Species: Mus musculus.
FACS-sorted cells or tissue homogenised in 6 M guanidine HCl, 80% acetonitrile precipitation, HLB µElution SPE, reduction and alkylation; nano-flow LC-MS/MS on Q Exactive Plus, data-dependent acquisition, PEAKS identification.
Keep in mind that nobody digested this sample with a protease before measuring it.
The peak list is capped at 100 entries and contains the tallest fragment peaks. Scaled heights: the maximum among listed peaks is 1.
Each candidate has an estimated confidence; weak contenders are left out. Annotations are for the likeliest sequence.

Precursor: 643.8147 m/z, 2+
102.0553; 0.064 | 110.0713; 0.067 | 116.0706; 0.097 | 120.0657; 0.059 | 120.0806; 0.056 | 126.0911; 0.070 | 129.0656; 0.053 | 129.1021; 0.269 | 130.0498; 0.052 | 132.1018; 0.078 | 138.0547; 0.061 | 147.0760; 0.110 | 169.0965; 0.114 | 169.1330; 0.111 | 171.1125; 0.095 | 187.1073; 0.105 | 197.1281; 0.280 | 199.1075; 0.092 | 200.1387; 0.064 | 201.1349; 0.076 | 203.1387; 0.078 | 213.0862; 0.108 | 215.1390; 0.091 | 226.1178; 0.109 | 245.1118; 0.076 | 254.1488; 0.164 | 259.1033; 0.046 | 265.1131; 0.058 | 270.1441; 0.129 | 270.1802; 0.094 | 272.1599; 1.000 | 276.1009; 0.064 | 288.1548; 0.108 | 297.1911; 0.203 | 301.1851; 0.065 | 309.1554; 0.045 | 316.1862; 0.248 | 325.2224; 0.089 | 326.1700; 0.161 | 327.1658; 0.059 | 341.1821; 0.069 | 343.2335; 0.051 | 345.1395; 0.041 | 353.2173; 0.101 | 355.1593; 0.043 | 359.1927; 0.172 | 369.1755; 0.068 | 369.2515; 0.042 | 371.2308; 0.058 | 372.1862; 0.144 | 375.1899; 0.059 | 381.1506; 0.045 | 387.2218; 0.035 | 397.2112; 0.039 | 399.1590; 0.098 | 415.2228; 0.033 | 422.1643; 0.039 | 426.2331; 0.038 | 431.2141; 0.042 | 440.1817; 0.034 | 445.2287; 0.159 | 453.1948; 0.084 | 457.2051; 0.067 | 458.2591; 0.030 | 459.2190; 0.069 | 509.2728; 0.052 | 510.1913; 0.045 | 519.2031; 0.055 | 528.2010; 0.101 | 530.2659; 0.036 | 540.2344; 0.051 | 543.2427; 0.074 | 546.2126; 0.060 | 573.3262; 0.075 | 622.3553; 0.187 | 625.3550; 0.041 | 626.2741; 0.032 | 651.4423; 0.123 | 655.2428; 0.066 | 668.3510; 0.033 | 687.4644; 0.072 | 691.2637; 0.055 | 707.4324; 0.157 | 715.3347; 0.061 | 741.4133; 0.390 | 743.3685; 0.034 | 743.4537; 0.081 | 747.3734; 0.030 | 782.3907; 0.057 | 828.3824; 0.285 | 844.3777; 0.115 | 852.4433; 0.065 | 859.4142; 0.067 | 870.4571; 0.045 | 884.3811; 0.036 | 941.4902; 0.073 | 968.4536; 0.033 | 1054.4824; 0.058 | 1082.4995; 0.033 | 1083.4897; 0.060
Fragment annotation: 102.0553 = y(1)-18, 120.0657 = y(1), 215.1390 = y(2)-18, 259.1033 = b(4), 399.1590 = b(6)-18, 445.2287 = y(4), 528.2010 = b(7)-18, 546.2126 = b(7), 573.3262 = y(5), 741.4133 = y(7), 852.4433 = y(8)-18, 870.4571 = y(8), 941.4902 = y(9), 1054.4824 = b(12)
Peptide: SGGGSAEPAKPDIT, 0.90
PTMs: none
Chemical formula: C53H87N15O22
Theoretical neutral mass: 1285.6150 Da
Matched intensity: 15%
Bond coverage: 8 of 13
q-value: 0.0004
Neutral mass: 1285.615 Da
Order not fixed by the main ion series: S1-G4, P8-A9, P11-D12